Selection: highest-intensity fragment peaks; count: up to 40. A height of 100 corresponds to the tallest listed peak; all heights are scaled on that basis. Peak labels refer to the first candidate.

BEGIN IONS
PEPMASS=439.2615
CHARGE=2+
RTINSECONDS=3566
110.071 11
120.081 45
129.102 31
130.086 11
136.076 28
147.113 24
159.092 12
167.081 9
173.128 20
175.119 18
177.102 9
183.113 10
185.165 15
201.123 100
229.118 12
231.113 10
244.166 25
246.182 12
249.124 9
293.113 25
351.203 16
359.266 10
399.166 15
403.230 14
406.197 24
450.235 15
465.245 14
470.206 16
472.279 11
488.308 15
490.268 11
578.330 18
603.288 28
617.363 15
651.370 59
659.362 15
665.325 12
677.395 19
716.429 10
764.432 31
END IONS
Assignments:
147.113 → y1
351.203 → y3
465.245 → y4
578.330 → y5
677.395 → y6
764.432 → y7
201.123 → b2
129.102 → y1-H2O
130.086 → y1-NH3
183.113 → b2-H2O
173.128 → a2
120.081 → F immonium
Leading candidate: ISVLNFGK
Reliability: 0.99
Could also be: -
PTMs: none; Precursor mass error: +1.8 ppm; Intensity explained: 42%; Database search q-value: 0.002; Observed mass: 876.508 Da

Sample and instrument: Proteins were cut into peptides with trypsin. Spectrometer: Orbitrap Exploris 480.